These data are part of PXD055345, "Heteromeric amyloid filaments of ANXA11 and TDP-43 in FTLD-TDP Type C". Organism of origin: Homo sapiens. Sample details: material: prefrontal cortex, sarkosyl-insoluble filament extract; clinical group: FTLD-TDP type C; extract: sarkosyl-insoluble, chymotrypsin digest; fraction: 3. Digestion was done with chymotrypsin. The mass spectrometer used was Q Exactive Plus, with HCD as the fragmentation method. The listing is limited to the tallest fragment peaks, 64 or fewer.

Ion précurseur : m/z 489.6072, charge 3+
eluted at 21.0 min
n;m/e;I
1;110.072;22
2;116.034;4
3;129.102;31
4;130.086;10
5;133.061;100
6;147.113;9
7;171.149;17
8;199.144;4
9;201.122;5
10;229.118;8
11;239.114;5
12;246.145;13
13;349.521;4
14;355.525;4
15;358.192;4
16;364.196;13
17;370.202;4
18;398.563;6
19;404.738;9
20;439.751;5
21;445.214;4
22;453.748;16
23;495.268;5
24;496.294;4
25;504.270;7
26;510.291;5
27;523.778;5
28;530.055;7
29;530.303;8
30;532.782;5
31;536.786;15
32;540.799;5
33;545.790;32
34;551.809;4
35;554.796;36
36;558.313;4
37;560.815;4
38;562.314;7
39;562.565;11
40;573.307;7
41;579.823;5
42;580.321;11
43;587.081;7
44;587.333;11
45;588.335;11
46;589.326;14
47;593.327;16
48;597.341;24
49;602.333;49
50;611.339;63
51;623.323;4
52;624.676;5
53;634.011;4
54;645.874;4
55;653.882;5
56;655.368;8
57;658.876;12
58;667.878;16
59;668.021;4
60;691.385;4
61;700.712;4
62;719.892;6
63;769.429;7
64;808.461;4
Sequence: SRNSKPVHTTILN
Probability correct: 99%
Modifications: none | Formula: C62H107N21O20 | Precursor error: -0.2 ppm | Matched intensity: 53% | Taxon: Homo sapiens | Measured neutral mass: 1465.800 Da
Fragment matches: imm H = 110.072, y1-NH3 = 116.034, y1 = 133.061, y2-NH3 = 229.118, internal-HT = 239.114, y2 = 246.145, b4 = 445.214, b8++ = 453.748, b9-H2O++ = 495.268, b9++ = 504.270, b10-H2O++ = 545.790, b10++ = 554.796, b5 = 573.307, b11-H2O++ = 602.333, b11++ = 611.339, b12-H2O++ = 658.876, b12++ = 667.878, b7 = 769.429